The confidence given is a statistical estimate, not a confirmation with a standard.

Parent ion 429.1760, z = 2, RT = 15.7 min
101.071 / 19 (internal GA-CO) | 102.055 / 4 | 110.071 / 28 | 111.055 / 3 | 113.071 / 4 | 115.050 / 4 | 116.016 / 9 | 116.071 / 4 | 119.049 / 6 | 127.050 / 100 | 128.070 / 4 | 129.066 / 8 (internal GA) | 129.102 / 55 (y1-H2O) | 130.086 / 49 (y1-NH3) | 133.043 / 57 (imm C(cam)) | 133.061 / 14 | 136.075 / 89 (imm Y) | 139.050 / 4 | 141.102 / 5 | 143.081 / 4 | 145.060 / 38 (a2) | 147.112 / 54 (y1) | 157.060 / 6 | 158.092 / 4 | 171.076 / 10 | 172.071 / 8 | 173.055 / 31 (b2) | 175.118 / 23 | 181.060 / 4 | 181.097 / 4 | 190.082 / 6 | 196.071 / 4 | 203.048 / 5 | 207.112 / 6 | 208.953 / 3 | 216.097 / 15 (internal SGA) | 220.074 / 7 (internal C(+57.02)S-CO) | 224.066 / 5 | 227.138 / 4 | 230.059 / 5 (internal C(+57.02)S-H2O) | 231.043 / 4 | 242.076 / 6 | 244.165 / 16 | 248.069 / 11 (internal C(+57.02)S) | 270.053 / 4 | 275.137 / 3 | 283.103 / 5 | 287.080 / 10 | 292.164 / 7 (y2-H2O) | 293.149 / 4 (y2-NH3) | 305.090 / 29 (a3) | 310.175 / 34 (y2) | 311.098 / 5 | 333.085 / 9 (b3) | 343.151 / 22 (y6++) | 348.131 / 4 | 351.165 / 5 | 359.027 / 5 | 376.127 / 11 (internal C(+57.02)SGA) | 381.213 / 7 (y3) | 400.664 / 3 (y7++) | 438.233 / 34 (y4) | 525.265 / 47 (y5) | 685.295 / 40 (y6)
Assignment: GDC(+57.02)SGAYK
Conf.: confident
Modifications: carbamidomethylation on C3
Elemental formula: C34H52N10O14S
Monoisotopic mass: 856.3385 Da
Precursor mass error: -1.2 ppm
Bonds covered: 7 of 7
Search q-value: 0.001
Source protein: Annexin (Bma-nex-2, A0A4E9FUF6)
Protein positions: 536-543
Organism: Brugia malayi
Measured neutral mass: 856.337 Da
Order not fixed by the main ion series: none

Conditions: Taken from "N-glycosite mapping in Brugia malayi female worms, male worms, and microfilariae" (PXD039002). Taxon: Brugia malayi. The sample: material: microfilariae; time: microfilariae; treatment: PNGase F deglycosylation in 18O water; extract: total tryptic peptides (no enrichment). Enzyme used for proteolysis: trypsin. How were the spectra acquired? On Q Exactive, using HCD.